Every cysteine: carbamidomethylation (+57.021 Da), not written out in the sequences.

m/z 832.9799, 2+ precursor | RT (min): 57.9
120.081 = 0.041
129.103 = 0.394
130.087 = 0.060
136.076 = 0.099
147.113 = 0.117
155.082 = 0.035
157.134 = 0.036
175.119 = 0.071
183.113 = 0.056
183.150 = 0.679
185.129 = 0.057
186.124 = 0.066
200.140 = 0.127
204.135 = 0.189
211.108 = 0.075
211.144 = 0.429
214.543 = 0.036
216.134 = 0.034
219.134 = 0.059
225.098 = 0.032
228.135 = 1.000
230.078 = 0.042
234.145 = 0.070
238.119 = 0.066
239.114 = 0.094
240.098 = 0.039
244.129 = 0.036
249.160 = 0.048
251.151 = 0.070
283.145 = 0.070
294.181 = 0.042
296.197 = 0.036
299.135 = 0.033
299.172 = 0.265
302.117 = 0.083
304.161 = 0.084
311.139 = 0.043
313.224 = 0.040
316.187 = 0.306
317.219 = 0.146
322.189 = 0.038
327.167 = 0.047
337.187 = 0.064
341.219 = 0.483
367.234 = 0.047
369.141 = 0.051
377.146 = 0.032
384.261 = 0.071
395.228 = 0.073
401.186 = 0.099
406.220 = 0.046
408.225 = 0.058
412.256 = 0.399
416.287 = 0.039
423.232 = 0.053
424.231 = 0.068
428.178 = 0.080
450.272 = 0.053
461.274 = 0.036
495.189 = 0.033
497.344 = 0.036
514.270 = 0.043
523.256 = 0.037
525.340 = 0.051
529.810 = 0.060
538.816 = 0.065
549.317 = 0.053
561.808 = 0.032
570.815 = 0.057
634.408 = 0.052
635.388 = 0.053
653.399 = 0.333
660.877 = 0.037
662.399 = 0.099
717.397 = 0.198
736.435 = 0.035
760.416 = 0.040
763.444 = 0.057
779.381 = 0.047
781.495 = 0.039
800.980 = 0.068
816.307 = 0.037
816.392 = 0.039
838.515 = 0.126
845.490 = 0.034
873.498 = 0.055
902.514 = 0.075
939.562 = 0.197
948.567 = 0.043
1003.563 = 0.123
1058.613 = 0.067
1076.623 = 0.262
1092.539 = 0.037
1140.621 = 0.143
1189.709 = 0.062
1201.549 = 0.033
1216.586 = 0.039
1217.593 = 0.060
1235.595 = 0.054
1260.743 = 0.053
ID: INIAIHTGKPGM[Oxidation]VIGK (very strong)
Mods: oxidation on M12 | Molecular formula: C74H129N21O20S | Calculated monoisotopic mass: 1663.9443 Da | Mass error: +0.5 ppm | Taxon: Staphylococcus aureus | Neutral mass: 1663.945 Da | Residues the ladder does not order: I1-N2, P10-M12
Peak annotations: y1 147.11, y2 204.14, y3 317.22, y4 416.29, y7 717.40, y8 845.49, y9 902.51, y10 1003.56, y11 1140.62, y11^2 570.82, b2 228.14, b3 341.22, b4 412.26, b5 525.34, b6 662.40, b7 763.44, b9 948.57, y1-H2O 129.10, y1-NH3 130.09, y2-H2O 186.12, y7-CH4SO 653.40, y8-CH4SO 781.50, y9-CH4SO 838.52, y10-CH4SO 939.56, y11-CH4SO 1076.62, y11-CH4SO^2 538.82, y11-H2O^2 561.81, y12-CH4SO 1189.71, y13-CH4SO 1260.74, b2-NH3 211.11, b4-NH3 395.23, a2 200.14, a3 313.22, a4 384.26, a5 497.34, a6 634.41, prec-CH4SO^2 800.98, int. NIA 299.17, int. PGM[Oxidation] 302.12, int. AIH 322.19, int. PGM[Oxidation]V 401.19, int. HTGK 424.23, int. PGM[Oxidation]VI 514.27
Probable co-eluting peptide: VVSHNGNAIEAINISK, 2+, precursor 833.45. Ions: y2 234.15, b4 423.23, y4 461.27, b8 779.38, b11 1092.54

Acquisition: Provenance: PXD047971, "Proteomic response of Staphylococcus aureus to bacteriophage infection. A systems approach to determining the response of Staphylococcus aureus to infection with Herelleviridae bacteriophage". The sample was prepared from Staphylococcus aureus. Recorded for this sample: strain: SA191REV (sequence type 239); material: cells; medium: LB. The protease used was trypsin. The data come from Q Exactive HF.